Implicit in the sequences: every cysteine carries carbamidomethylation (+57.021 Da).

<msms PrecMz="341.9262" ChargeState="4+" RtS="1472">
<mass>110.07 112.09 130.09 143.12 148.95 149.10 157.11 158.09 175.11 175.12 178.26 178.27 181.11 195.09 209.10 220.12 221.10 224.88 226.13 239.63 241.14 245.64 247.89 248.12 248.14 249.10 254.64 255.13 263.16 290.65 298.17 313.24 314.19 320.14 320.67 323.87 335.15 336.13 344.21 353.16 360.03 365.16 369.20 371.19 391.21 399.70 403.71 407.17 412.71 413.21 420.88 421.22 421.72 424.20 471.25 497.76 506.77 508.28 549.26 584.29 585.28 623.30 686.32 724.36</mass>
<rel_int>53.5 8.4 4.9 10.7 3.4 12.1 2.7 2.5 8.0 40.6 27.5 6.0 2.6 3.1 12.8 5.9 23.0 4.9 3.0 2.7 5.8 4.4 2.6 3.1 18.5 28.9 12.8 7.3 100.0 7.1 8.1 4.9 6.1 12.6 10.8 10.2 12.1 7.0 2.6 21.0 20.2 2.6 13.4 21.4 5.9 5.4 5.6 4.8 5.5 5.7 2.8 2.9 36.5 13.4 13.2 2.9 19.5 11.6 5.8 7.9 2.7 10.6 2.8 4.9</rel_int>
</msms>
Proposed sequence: SQHAVTTDGHRR
Confidence: confident
Elemental formula: C54H89N23O19 | Calculated monoisotopic mass: 1363.6705 Da | Intensity explained: 60% | Backbone bonds with an ion: 7 of 11 | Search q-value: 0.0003 | Organism: Rhizobium etli | Measured neutral mass: 1363.676 Da
Identified fragments:
110.07 imm H
112.09 imm R-NH3
157.11 y1-H2O
158.09 y1-NH3
175.12 y1
181.11 int(HA-CO)
195.09 int(GH)
209.10 int(HA)
226.13 y3-NH3++
254.64 y4-NH3++
263.16 y4++
314.19 y2-NH3
320.67 y5++
335.15 b3-H2O
336.13 b3-NH3
353.16 b3
371.19 y6++
407.17 b4-NH3
412.71 y7-H2O++
413.21 y7-H2O++ isotope
421.72 y7++
424.20 b4
471.25 y8++
497.76 y9-H2O++
506.77 y9++
508.28 y4-NH3
623.30 y5-NH3
724.36 y6-NH3

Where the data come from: organism=Rhizobium etli CFN 42. Experimental condition: strain: CFN42; material: bacteroids from root nodules; setting: symbiosis with Phaseolus vulgaris; time: 18 days post-inoculation. Digestion protease: trypsin. Recorded with HCD fragmentation (instrument: LTQ).